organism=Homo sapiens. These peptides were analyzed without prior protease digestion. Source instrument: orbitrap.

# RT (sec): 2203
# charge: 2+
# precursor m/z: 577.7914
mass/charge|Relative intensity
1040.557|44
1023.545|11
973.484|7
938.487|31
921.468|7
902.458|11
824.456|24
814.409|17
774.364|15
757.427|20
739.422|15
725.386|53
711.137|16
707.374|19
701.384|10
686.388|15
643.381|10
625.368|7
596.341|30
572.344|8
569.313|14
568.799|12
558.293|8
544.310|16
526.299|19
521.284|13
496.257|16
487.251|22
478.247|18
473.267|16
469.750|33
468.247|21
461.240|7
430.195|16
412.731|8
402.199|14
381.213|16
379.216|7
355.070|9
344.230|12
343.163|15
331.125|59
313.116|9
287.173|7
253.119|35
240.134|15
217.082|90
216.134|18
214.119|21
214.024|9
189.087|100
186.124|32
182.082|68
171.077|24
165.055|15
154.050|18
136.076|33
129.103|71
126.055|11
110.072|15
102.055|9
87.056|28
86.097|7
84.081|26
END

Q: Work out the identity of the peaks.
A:
182.082: y1
253.119: y2
381.213: y3
468.247: y4
596.341: y5
725.386: y6
824.456: y7
412.731: y7^2
938.487: y8
469.750: y8^2
217.082: b2
331.125: b3
430.195: b4
774.364: b7
902.458: b8
487.251: b9^2
707.374: y6-H2O
921.468: y8-NH3
461.240: y8-NH3^2
313.116: b3-H2O
478.247: b9-H2O^2
189.087: a2
402.199: a4
186.124: internal NV-CO
214.119: internal NV
216.134: internal KS
287.173: internal SKA
343.163: internal ENV
344.230: internal KSK
84.081: Imm-K-NH3
87.056: Imm-N
102.055: Imm-E
136.076: Imm-Y

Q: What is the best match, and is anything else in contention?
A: SENVEKSKAY (confidence 99%)